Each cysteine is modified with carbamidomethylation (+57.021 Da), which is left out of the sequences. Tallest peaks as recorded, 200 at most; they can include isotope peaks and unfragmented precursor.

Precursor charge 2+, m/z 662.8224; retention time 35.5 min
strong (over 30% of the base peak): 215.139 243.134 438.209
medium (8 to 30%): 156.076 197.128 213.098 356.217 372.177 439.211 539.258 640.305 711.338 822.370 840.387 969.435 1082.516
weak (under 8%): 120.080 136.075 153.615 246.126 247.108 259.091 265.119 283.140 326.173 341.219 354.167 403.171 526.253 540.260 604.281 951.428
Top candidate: LELEEATTPQGH
Conf.: 99%
Lower-ranked matches: n/a
Modifications: none; Elemental formula: C56H89N15O22; Error: -0.3 ppm; Observed mass: 1323.630 Da; Cleavage: one end was not made by the enzyme
Peak annotations: 156.076 y1, 213.098 y2, 215.139 a2, 243.134 b2, 259.091 EE internal, 283.140 PQG internal, 354.167 ELE-H2O internal, 356.217 b3, 372.177 ELE internal, 438.209 y4, 439.211 y4 isotope, 539.258 y5, 540.260 y5 isotope, 640.305 y6, 711.338 y7, 822.370 y8-H2O, 840.387 y8, 951.428 y9-H2O, 969.435 y9, 1082.516 y10

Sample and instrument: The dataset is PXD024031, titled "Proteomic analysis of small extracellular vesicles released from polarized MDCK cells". Organism of origin: Canis lupus familiaris. Sample details: strain: MDCK; material: small extracellular vesicles (100,000 g pellet) from conditioned medium; medium: culture medium without fetal bovine serum. Proteolytic enzyme: trypsin. Recorded on Q Exactive.